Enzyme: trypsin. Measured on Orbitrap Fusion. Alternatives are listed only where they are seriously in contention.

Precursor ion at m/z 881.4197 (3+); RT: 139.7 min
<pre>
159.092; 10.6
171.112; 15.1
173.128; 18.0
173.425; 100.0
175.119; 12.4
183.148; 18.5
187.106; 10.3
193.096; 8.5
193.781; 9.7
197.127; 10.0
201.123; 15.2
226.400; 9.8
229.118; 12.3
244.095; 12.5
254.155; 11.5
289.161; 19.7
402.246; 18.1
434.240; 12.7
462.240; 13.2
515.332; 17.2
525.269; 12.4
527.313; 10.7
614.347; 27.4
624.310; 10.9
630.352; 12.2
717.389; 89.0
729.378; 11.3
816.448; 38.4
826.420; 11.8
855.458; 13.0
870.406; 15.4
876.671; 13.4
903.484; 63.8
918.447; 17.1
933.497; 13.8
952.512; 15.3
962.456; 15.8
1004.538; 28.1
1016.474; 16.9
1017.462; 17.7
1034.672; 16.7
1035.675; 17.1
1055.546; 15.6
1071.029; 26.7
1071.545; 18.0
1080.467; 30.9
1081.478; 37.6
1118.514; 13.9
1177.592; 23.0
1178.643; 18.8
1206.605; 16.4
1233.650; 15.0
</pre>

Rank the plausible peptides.
#1 GYAGLLEEEIVDM[Oxidation]DSTSVSDIINR 99%

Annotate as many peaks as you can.
y6 = 717.389, y8 = 903.484, y7 = 816.448, y9 = 1004.538, y2 = 289.161, y3 = 402.246, y4 = 515.332, y11 = 1206.605, b9 = 962.456, b5 = 462.240, a5 = 434.240, y1 = 175.119, y5 = 630.352, a2 = 193.096

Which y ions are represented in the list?
y1, y2, y3, y4, y5, y6, y7, y8, y9 and y11.

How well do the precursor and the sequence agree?
m/z (calc) = 881.4216; error = -2.1 ppm.